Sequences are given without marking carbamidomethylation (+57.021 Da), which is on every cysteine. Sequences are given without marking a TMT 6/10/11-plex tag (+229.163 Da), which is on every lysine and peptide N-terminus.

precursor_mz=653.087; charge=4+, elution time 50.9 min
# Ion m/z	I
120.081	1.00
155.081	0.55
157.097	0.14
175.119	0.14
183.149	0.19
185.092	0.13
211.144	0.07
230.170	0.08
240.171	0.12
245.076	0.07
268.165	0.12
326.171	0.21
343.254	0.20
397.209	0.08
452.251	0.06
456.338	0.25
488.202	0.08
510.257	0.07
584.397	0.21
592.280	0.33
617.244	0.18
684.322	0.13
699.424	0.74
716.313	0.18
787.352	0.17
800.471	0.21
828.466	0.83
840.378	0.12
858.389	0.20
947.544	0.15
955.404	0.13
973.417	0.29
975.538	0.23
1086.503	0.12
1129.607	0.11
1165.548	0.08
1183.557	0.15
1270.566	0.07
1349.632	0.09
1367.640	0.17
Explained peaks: F immonium = 120.081 | b5 = 828.466 | b4 = 699.424 | internal-PG = 155.081 | y10++ = 592.280 | y8 = 973.417 | b2 = 456.338 | b6 = 975.538 | internal-PLD = 326.171 | a5 = 800.471 | b3 = 584.397 | b1 = 343.254 | y7 = 858.389 | internal-IP-CO = 183.149 | y5 = 716.313 | y4 = 617.244 | y6 = 787.352 | y12 = 1367.640 | a6 = 947.544 | y10 = 1183.557 | internal-PS-CO = 157.097 | y1 = 175.119 | y8-H2O = 955.404 | internal-PS = 185.092 | y12++ = 684.322 | internal-PGI = 268.165 | y9 = 1086.503 | y7-H2O = 840.378 | b8 = 1129.607 | y12-H2O = 1349.632 | y10-H2O = 1165.548 | internal-PLDA = 397.209 | cleaved tag = 230.170 | y3 = 488.202 | internal-IP = 211.144 | internal-PSPLD = 510.257 | internal-DE = 245.076 | internal-PGIPS = 452.251
Candidates:
1) LLQDEFPGIPSPLDAAVECH[Oxidation]R - 90%
Modified residues: oxidation on H20 | Elemental formula: C112[13C]4H182N29[15N]O36S | Calculated mass: 2608.3158 Da | Explained intensity: 98% | Cleavages seen: 17 of 20 | Organism: Homo sapiens | Neutral mass: 2608.319 Da | Residues whose order the peaks leave open: P7-G8, P10-S11, C19-H20

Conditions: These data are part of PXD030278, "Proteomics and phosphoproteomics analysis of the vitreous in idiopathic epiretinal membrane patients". Species of origin: Homo sapiens. Experimental condition: material: vitreous humor. Protease used: trypsin. Fragmentation by HCD; spectra measured on Orbitrap Exploris 480.